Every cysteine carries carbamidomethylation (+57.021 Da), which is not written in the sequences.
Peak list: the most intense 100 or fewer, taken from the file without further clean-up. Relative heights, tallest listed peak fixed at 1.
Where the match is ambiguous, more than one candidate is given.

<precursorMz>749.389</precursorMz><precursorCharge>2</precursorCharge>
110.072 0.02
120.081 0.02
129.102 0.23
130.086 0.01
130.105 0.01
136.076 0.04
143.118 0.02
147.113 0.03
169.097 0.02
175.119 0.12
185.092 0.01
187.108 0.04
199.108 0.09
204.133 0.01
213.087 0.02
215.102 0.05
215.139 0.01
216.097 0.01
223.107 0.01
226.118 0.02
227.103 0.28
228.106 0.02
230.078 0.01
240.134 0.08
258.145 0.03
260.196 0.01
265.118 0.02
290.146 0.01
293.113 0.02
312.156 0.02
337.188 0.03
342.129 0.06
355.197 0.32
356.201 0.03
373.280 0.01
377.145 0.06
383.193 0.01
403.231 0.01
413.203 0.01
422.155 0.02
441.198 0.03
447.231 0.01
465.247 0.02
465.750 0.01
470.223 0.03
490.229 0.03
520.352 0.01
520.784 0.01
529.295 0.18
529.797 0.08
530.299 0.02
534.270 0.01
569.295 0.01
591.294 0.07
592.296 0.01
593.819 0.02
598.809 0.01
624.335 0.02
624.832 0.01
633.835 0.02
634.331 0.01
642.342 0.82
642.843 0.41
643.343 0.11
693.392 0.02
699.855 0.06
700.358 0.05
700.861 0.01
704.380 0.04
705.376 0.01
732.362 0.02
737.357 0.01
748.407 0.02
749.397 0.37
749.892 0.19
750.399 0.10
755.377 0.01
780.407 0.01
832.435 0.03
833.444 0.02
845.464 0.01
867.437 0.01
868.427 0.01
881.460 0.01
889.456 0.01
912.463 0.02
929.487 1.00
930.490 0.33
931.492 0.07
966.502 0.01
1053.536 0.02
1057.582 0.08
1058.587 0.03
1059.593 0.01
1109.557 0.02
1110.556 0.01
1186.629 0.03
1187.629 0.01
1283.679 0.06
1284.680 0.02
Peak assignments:
  175.119 y(1)+
  290.146 y(2)+
  403.231 y(3)+
  534.270 y(4)+
  591.294 y(5)+
  704.380 y(6)+
  832.435 y(7)+
  929.487 y(8)+
  465.247 y(8)++
  1057.582 y(9)+
  529.295 y(9)++
  1186.629 y(10)+
  593.819 y(10)++
  1283.679 y(11)+
  642.342 y(11)++
  699.855 y(12)++
  215.102 b(2)+
  312.156 b(3)+
  441.198 b(4)+
  569.295 b(5)+
  912.463 y(8)-NH3+
  520.784 y(9)-NH3++
  633.835 y(11)-NH3++
  187.108 a(2)+
  413.203 a(4)+
  185.092 int DP-CO
  199.108 int PE-CO
  213.087 int DP
  226.118 int PQ
  227.103 int PE
  240.134 int EK-H2O
  258.145 int EK
  337.188 int PEK-H2O
  342.129 int DPE
  355.197 int PEK
  470.223 int DPEK
  693.392 int PEKPQL
  228.106 int PE iso1
  356.201 int PEK iso1
  465.750 y(8)++ iso1
  529.797 y(9)++ iso1
  530.299 y(9)++ iso2
  592.296 y(5)+ iso1
  634.331 y(11)-NH3++ iso1
  642.843 y(11)++ iso1
  643.343 y(11)++ iso2
  700.358 y(12)++ iso1
  700.861 y(12)++ iso2
  833.444 y(7)+ iso1
  930.490 y(8)+ iso1
  931.492 y(8)+ iso2
  1058.587 y(9)+ iso1
  1059.593 y(9)+ iso2
  1187.629 y(10)+ iso1
  1284.680 y(11)+ iso1
Peptide call: VDPEKPQLGMIDR, 99%
From protein: Poly [ADP-ribose] polymerase 1 (PARP1, P09874) | Species: Homo sapiens

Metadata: Organism: Homo sapiens. Conditions of this sample: run type: fraction series; strain: Hep3B; material: cells; health: hepatocellular carcinoma; method: Q Exactive, data-dependent LC-MS/MS; fraction: fraction 24. Fragmentation was carried out by HCD.